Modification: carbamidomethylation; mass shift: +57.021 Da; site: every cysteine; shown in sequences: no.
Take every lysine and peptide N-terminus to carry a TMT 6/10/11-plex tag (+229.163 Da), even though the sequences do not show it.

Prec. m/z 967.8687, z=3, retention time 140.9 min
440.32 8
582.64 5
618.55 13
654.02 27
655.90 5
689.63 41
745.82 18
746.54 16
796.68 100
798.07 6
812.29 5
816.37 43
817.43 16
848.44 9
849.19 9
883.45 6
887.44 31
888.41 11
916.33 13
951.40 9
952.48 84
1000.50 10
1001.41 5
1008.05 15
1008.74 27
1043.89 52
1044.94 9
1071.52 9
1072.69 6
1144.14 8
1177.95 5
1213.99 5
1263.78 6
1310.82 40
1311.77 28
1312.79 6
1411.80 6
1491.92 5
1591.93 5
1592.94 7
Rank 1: TESPPAAPIAAAALTPAAAIAPAVATSDR (90%)
Theoretical neutral mass: 2900.5810 Da
Mass error: +1.1 ppm
Source protein: Brefeldin A-inhibited guanine nucleotide-exchange protein 2 (PAPYR_459, A0ABQ8UZJ6)
Species: Paratrimastix pyriformis
Measured neutral mass: 2900.584 Da
Residues the ladder does not order: T1-S3, P4-A6, P8-A11, P16-A18, P22-R29
Fragment annotation:
b15(2+)	796.68
a8 or y21-H2O(2+)	952.48
b21(2+)	1043.89
y8	816.37
b13(2+)	689.63
y14	1310.82
y9	887.44
y14 13C	1311.77
b12(2+)	654.02
b14(2+)	745.82
y8 13C	817.43
b20(2+)	1008.05
b11(2+)	618.55
b18(2+)	916.33
y9 13C	888.41
y10	1000.50
b19(2+)	951.40
y11	1071.52
b7	883.45
y11 13C	1072.69
y15	1411.80
b15	1591.93
y26(2+)	1177.95
b6	812.29
y14(2+)	655.90
y10 13C	1001.41

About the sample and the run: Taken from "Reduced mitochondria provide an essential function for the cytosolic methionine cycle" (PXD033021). The sample was taken from Paratrimastix pyriformis. The study maps the subcellular proteome of the free-living anaerobic flagellate Paratrimastix pyriformis, which has reduced mitochondria, using LOPIT. Differential centrifugation fractions were TMT-labelled, pooled into one multiplex and split into high-pH reversed-phase fractions, to assign proteins to organelles including those of one-carbon folate metabolism. Experimental condition: material: cells; tmt channels: differential centrifugation subcellular fractions (LOPIT). The protein sample was treated with trypsin for digestion. Instrument and fragmentation method: Orbitrap Fusion, CID. Fragment tolerance: 0.5 m/z.